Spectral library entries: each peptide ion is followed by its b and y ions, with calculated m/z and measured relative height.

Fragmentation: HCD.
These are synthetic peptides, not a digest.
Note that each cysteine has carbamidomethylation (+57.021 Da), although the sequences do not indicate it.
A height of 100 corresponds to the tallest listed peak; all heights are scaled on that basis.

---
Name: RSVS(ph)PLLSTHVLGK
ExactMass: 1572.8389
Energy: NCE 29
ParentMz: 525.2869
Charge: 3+
mz_values: [147.113, 204.134, 255.607, 277.176, 304.134, 317.218, 327.700, 360.676, 371.216, 416.287, 417.218, 427.758, 510.207, 532.827, 553.346, 579.787, 607.260, 629.321, 654.393, 685.863, 714.374, 720.344, 741.425, 833.428, 854.509, 967.594]
intensity_values: [12, 16, 5, 8, 14, 12, 8, 3, 19, 15, 2, 12, 40, 7, 20, 12, 2, 15, 20, 5, 3, 92, 100, 10, 50, 5]
annotation: ["y1", "y2", "b4(2+)", "y5(2+)", "b5(2+)", "y3", "y6(2+)", "b6(2+)", "y7(2+)", "y4", "b7(2+)", "y8(2+)", "b4", "y10(2+)", "y5", "b10(2+)", "b5", "b11(2+)", "y6", "b12(2+)", "b13(2+)", "b6", "y7", "b7", "y8", "y9"]

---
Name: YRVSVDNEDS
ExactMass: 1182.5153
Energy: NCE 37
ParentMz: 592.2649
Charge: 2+
mz_values: [106.050, 221.077, 320.172, 419.240, 506.272, 605.341, 720.367, 834.410, 963.453, 1078.480]
intensity_values: [23, 25, 22, 7, 34, 30, 100, 60, 16, 9]
annotation: ["y1", "y2", "b2", "b3", "b4", "b5", "b6", "b7", "b8", "b9"]

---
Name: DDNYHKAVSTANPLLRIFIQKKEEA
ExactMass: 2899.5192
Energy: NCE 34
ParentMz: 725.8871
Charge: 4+
mz_values: [231.061, 345.104, 348.140, 369.213, 422.683, 472.217, 476.235, 515.733, 528.987, 566.257, 567.002, 601.775, 604.330, 624.363, 631.367, 645.226, 653.374, 658.797, 687.909, 732.389, 744.451, 752.774, 773.321, 792.977, 798.460, 844.358, 849.999, 885.517, 890.829, 936.041, 943.427, 979.557, 992.541, 1028.534, 1029.091, 1030.459, 1064.610]
intensity_values: [27, 21, 4, 2, 23, 18, 43, 7, 43, 9, 9, 9, 18, 4, 4, 16, 2, 12, 14, 9, 14, 2, 12, 100, 12, 20, 30, 16, 4, 9, 11, 14, 2, 2, 5, 4, 4]
annotation: ["b2", "b3", "y3", "y9(3+)", "b7(2+)", "b8(2+)", "y4", "b9(2+)", "y13(3+)", "b10(2+)", "y14(3+)", "b11(2+)", "y5", "y16(3+)", "y10(2+)", "b5", "y17(3+)", "b12(2+)", "y11(2+)", "y6", "y12(2+)", "y20(3+)", "b6", "y13(2+)", "y21(3+)", "b7", "y14(2+)", "y15(2+)", "y23(3+)", "y16(2+)", "b8", "y17(2+)", "y8", "b18(2+)", "y18(2+)", "b9", "y19(2+)"]

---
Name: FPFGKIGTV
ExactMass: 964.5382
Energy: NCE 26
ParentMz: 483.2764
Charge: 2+
mz_values: [118.086, 219.134, 245.128, 361.216, 392.197, 409.742, 424.737, 517.334, 574.356, 721.424, 818.477, 848.466]
intensity_values: [4, 2, 13, 4, 2, 100, 1, 2, 16, 36, 9, 2]
annotation: ["y1", "y2", "b2", "y7(2+)", "b3", "y8(2+)", "b8(2+)", "y5", "y6", "y7", "y8", "b8"]

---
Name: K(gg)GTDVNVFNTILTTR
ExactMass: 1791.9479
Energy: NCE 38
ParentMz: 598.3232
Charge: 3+
mz_values: [175.119, 276.167, 300.167, 302.195, 365.180, 377.214, 401.214, 414.714, 490.298, 516.241, 595.794, 603.382, 615.310, 704.430, 729.353, 818.473, 828.421, 965.541, 975.489, 1089.532, 1190.580]
intensity_values: [30, 9, 12, 2, 8, 34, 10, 3, 100, 25, 3, 48, 45, 46, 84, 84, 42, 36, 7, 3, 3]
annotation: ["y1", "y2", "b2", "y5(2+)", "b6(2+)", "y3", "b3", "b7(2+)", "y4", "b4", "b10(2+)", "y5", "b5", "y6", "b6", "y7", "b7", "y8", "b8", "b9", "b10"]

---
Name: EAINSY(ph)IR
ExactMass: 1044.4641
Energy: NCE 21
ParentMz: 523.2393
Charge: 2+
mz_values: [175.119, 201.087, 288.203, 314.171, 366.657, 423.199, 428.214, 458.718, 515.246, 531.233, 618.265, 732.308, 845.392, 916.429]
intensity_values: [5, 27, 11, 12, 23, 56, 3, 5, 3, 23, 53, 100, 23, 1]
annotation: ["y1", "b2", "y2", "b3", "y5(2+)", "y6(2+)", "b4", "y7(2+)", "b5", "y3", "y4", "y5", "y6", "y7"]

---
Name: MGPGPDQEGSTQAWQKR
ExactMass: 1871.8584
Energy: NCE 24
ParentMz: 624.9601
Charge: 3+
mz_values: [189.069, 286.122, 343.143, 659.829, 765.868, 794.379, 842.906, 871.416]
intensity_values: [21, 7, 21, 14, 86, 57, 79, 100]
annotation: ["b2", "b3", "b4", "y11(2+)", "y13(2+)", "y14(2+)", "y15(2+)", "y16(2+)"]

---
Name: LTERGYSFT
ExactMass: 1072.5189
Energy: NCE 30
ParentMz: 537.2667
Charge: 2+
mz_values: [120.066, 215.139, 267.134, 354.166, 404.203, 477.738, 500.283, 557.304, 720.367, 730.352, 807.400, 859.394, 954.468, 960.442]
intensity_values: [88, 13, 32, 2, 6, 3, 7, 3, 27, 4, 100, 25, 66, 21]
annotation: ["y1", "b2", "y2", "y3", "b7(2+)", "b8(2+)", "b4", "b5", "b6", "y6", "b7", "y7", "b8", "y8"]

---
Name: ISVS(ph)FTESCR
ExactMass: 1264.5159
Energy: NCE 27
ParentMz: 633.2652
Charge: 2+
mz_values: [175.119, 201.123, 335.150, 422.182, 533.207, 551.224, 576.723, 652.272, 799.340, 966.339, 1065.407, 1152.439]
intensity_values: [46, 57, 8, 41, 27, 40, 30, 100, 48, 93, 24, 46]
annotation: ["y1", "b2", "y2", "y3", "y8(2+)", "y4", "y9(2+)", "y5", "y6", "y7", "y8", "y9"]

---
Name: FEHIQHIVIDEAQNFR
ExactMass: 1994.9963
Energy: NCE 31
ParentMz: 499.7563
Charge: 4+
mz_values: [175.119, 218.619, 277.118, 282.648, 318.167, 322.187, 373.210, 382.688, 396.693, 411.552, 414.177, 436.230, 453.235, 502.769, 527.261, 546.278, 559.311, 564.289, 616.825, 635.326, 655.320, 681.346, 716.865, 764.369, 792.379, 879.396, 905.463, 1004.531, 1117.615, 1232.642]
intensity_values: [24, 1, 4, 3, 2, 29, 3, 7, 27, 2, 13, 100, 65, 83, 5, 6, 19, 76, 86, 11, 7, 30, 3, 4, 32, 1, 18, 17, 4, 3]
annotation: ["y1", "y3(2+)", "b2", "y4(2+)", "y5(2+)", "y2", "b9(3+)", "y6(2+)", "b6(2+)", "b10(3+)", "b3", "y3", "b7(2+)", "b8(2+)", "b4", "y9(2+)", "b9(2+)", "y4", "b10(2+)", "y5", "b5", "b11(2+)", "b12(2+)", "y6", "b6", "y7", "b7", "b8", "b9", "b10"]